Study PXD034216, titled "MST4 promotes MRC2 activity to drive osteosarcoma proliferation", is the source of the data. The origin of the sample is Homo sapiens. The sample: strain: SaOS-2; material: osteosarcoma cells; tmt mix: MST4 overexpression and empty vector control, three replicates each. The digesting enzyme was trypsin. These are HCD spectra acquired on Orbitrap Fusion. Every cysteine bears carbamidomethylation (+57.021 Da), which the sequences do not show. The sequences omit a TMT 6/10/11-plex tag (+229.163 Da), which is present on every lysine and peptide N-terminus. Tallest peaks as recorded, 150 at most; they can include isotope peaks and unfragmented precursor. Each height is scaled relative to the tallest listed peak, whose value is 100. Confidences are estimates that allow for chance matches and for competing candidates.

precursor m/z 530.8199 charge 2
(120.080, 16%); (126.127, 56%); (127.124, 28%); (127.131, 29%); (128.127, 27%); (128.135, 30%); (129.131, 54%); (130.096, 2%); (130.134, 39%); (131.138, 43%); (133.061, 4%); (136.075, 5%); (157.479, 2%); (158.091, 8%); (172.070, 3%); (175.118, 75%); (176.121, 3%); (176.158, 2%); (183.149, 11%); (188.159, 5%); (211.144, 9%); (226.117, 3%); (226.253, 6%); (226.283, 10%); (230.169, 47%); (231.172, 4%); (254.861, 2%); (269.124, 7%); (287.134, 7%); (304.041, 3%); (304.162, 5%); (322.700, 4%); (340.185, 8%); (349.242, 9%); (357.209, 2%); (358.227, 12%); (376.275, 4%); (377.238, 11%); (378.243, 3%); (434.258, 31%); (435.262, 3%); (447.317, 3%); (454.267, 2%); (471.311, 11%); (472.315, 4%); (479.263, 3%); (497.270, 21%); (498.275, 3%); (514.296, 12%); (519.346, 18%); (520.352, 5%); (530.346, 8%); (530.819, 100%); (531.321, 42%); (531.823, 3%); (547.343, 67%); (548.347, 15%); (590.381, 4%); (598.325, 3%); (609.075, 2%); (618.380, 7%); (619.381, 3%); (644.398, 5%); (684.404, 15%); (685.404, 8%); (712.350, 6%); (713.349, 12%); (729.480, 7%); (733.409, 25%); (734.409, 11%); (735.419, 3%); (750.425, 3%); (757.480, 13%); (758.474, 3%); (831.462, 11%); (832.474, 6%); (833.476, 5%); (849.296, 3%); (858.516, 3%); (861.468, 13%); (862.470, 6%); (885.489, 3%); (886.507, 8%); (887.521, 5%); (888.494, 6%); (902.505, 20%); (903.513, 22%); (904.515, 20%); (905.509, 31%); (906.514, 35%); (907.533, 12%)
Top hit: FGLPLER - weak; else FGIPIER - weak
The I/L forms fit the peaks equally well.
Annotation (first sequence): 120.080 Imm-F | 126.127 tag reporter | 127.124 tag reporter | 127.131 tag reporter | 128.127 tag reporter | 128.135 tag reporter | 129.131 tag reporter | 130.134 tag reporter | 131.138 tag reporter | 158.091 y1-NH3 | 175.118 y1 | 176.121 y1 isotope | 183.149 int LP-CO | 211.144 int LP | 230.169 cleaved tag | 231.172 cleaved tag isotope | 287.134 y2-NH3 | 304.162 y2 | 340.185 int PLE | 349.242 a1 | 377.238 b1 | 378.243 b1 isotope | 434.258 b2 | 435.262 b2 isotope | 497.270 y4-NH3 | 498.275 y4-NH3 isotope | 514.296 y4 | 519.346 a3 | 520.352 a3 isotope | 530.819 precursor^2+ | 531.321 precursor^2+ isotope | 531.823 precursor^2+ 2nd isotope | 547.343 b3 | 548.347 b3 isotope | 644.398 b4 | 684.404 y6 | 685.404 y6 isotope | 729.480 a5 | 757.480 b5